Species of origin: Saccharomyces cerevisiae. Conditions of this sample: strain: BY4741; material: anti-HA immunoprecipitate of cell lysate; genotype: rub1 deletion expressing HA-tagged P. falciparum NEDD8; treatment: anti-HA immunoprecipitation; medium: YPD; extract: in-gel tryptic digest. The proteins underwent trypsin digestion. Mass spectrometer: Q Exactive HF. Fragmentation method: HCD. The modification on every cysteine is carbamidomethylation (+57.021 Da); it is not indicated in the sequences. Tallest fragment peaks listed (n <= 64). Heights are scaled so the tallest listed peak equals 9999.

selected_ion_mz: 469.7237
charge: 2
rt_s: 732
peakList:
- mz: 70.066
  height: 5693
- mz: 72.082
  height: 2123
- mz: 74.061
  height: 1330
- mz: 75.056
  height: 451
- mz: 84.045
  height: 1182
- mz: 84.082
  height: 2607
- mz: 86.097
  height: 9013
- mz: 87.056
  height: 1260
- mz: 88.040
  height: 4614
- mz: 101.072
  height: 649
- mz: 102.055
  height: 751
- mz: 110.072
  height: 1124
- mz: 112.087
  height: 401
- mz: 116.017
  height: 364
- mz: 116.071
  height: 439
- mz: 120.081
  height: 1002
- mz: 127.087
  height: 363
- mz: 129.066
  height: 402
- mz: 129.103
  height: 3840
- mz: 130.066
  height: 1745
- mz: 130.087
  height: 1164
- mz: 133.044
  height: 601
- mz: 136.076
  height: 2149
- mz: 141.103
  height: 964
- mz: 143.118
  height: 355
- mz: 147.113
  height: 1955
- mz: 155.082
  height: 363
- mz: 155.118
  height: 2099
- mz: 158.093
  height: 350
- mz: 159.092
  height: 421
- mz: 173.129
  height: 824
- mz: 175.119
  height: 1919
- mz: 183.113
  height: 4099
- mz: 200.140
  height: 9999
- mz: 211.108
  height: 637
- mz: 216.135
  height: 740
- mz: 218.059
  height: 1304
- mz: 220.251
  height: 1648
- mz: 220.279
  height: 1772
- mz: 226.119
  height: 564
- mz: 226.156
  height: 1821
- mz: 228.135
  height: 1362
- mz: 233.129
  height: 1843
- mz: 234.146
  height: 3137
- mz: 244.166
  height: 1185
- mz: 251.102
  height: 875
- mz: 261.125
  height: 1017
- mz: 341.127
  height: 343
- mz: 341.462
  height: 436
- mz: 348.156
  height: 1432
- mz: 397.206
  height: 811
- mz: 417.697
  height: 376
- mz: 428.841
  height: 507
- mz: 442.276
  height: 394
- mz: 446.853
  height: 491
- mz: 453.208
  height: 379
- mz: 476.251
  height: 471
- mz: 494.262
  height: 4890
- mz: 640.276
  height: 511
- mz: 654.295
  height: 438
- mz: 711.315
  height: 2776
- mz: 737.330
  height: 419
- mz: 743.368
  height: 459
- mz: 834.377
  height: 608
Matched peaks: 200.140 a2 | 86.097 immonium L/I | 70.066 immonium P | 494.262 y4 | 129.103 y1-H2O | 234.146 y2 | 711.315 y6 | 84.082 immonium K-NH3 | 136.076 immonium Y | 147.113 y1 | 233.129 internal PY-CO | 348.156 internal PYS | 228.135 b2 | 218.059 internal GC | 87.056 a1 | 130.087 y1-NH3 | 261.125 internal PY | 251.102 internal YS | 397.206 y3 | 216.135 y2-H2O | 211.108 b2-NH3 | 133.044 immonium C(cam) | 476.251 y4-H2O | 654.295 y5
Suggested sequence: NLGCPYSK
Probability: 99%
PTMs: only the fixed ones
Calculated mass: 937.4328 Da
Precursor mass error: +0.1 ppm
Bonds covered: 6 of 7
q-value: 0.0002
Protein match: Catalase T (CTT1, P06115)
Stretches of unproven order: N1-L2